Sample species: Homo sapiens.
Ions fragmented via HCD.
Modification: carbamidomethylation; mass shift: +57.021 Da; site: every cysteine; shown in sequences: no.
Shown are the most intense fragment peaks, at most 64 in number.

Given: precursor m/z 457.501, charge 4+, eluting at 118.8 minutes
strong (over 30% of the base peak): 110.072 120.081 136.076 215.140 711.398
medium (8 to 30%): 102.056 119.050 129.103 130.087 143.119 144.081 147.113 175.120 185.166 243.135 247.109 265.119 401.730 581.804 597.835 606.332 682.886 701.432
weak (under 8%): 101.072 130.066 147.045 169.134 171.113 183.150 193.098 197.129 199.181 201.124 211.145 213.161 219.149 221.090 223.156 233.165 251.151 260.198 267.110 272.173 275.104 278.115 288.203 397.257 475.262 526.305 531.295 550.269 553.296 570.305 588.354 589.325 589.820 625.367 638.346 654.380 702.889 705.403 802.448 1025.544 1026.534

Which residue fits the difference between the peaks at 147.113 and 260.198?
With a residue mass of 113.084, leucine or isoleucine (L/I) matches the gap of 113.085.

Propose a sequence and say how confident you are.
LEYGGLGREVQVEHIK
Match confidence: firm, 99%

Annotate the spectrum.
m/z 101.07: imm. Q
m/z 102.06: imm. E
m/z 110.07: imm. H
m/z 129.10: y1-H2O+
m/z 130.09: y1-NH3+
m/z 136.08: imm. Y
m/z 143.12: int. GL-CO
m/z 147.11: y1+
m/z 171.11: int. GL
m/z 215.14: a2+
m/z 223.16: int. HI-CO
m/z 243.14: b2+
m/z 251.15: int. HI
m/z 260.20: y2+
m/z 267.11: int. EH
m/z 278.12: int. YGG
m/z 397.26: y3+
m/z 526.31: y4+
m/z 589.33: y10-NH3++
m/z 597.84: y10++
m/z 625.37: y5+
m/z 654.38: y11++
m/z 682.89: y12++
m/z 702.89: y13-NH3++
m/z 711.40: y13++

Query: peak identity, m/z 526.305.
That peak, m/z 526.305, is y4+: the last 4 residues (EHIK), charge 1+.

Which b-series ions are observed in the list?
b2.